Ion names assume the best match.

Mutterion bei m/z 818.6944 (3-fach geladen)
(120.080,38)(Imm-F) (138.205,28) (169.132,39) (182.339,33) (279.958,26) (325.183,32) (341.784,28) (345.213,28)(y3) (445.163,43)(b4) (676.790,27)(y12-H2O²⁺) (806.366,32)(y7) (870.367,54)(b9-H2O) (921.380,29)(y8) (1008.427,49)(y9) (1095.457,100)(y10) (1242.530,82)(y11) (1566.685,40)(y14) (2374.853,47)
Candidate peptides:
- NDNTPSTASPVQFSSDGW(ox)DSPTK (confidence 0.35)

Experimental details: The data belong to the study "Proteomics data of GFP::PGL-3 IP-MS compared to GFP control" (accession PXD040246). Source species: Caenorhabditis elegans. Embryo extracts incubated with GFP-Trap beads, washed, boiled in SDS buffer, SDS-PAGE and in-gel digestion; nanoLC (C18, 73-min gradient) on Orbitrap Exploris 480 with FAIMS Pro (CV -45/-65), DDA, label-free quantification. Recorded for this sample: material: embryos; treatment: heat stress (26 °C); extract: GFP-Trap immunoprecipitation. Proteins were proteolysed with trypsin. Instrument used: Orbitrap Exploris 480. Fragmentation used: HCD.